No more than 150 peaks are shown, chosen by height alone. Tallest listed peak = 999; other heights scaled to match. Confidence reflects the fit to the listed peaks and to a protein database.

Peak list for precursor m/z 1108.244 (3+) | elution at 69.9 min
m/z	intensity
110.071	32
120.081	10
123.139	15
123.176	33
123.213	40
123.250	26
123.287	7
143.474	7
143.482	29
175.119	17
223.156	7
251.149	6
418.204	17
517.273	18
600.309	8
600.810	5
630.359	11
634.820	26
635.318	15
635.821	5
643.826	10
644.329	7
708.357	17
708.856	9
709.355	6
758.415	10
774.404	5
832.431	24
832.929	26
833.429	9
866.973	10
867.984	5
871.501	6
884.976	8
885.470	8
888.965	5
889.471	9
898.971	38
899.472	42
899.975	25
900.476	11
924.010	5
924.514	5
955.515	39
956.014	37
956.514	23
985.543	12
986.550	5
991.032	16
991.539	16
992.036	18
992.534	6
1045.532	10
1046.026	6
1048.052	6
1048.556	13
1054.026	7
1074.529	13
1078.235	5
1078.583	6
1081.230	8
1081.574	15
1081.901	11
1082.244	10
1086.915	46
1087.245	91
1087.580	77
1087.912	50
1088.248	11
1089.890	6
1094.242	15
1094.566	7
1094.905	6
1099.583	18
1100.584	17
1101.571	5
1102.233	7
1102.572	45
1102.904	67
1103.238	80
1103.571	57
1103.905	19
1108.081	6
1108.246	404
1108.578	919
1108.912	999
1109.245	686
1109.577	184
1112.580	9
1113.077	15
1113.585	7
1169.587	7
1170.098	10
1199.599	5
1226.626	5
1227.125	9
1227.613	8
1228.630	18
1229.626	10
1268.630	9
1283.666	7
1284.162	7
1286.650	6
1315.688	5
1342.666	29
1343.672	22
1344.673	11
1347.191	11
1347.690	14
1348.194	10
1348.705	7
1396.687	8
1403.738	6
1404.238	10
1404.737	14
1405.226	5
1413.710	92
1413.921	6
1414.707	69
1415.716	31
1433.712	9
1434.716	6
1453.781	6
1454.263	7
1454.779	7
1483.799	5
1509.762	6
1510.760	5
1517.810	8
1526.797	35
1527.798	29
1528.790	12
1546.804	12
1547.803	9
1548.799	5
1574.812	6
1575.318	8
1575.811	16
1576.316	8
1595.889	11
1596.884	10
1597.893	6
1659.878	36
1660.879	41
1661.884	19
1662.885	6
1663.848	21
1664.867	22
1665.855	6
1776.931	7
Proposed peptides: unidentified

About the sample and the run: Taxonomy: Caenorhabditis elegans. Recombinant proteins cross-linked with 0.5 mM BS3, cross-linked bands excised from SDS-PAGE, in-gel trypsin digest; Vanquish Neo with 50 cm µPAC Neo column, 60 min gradient; Orbitrap Ascend DDA, stepped HCD. Conditions of this sample: treatment: BS3 cross-linking; dose: 0.5 mM BS3; extract: in-gel trypsin digest of cross-linked bands. The sample was digested using trypsin. Mass spectrometer used: Orbitrap Ascend.